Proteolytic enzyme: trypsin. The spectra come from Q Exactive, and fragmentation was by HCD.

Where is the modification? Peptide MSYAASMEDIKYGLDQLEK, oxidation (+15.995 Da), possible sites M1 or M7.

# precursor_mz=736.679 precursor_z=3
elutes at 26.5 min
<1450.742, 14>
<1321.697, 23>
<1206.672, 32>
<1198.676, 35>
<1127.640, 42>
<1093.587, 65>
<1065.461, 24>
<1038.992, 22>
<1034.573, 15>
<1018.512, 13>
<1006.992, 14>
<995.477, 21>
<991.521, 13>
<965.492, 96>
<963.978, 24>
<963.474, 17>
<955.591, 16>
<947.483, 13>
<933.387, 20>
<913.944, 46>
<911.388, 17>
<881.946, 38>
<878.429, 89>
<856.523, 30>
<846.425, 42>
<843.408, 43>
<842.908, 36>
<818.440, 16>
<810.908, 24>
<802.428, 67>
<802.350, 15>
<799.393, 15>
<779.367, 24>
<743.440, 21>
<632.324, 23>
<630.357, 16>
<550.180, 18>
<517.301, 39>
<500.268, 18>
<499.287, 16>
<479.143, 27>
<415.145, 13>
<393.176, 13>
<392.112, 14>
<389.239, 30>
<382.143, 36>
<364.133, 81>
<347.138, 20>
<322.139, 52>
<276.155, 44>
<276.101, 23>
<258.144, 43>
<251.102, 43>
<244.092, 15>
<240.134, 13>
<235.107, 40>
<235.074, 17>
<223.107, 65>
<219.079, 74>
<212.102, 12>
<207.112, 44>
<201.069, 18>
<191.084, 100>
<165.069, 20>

ion(s): b2 at 219.079, y15++ at 878.429 and y16++ at 913.944 | fits: M7 | does not fit: M1. The position is M7, as in MSYAASM(ox)EDIKYGLDQLEK.

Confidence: 99%
Identified fragments: 191.08 (a2); 201.07 (b2-H2O); 207.11 (int. YA-CO); 219.08 (b2); 223.11 (int. SY-CO); 235.07 (int. SM(ox)); 235.11 (int. YA); 244.09 (int. DQ); 251.10 (int. SY); 258.14 (y2-H2O); 276.16 (y2); 322.14 (int. SYA); 364.13 (b3-H2O); 382.14 (b3); 389.24 (y3); 392.11 (int. M(ox)ED); 393.18 (int. SYAA); 479.14 (int. SM(ox)ED); 499.29 (y4-H2O); 500.27 (y4-NH3); 517.30 (y4); 632.32 (y5); 799.39 (y13++); 802.43 (y7); 810.91 (y14-CH4SO++); 842.91 (y14++); 843.41 (y14++ M+1); 846.43 (y15-CH4SO++); 878.43 (y15++); 881.95 (y16-CH4SO++); 913.94 (y16++); 947.48 (y8-H2O); 963.47 (y17-CH4SO++); 963.98 (y17-CH4SO++ M+1); 965.49 (y8); 995.48 (y17++); 1006.99 (y18-CH4SO++); 1038.99 (y18++); 1093.59 (y9); 1206.67 (y10); 1321.70 (y11); 1450.74 (y12)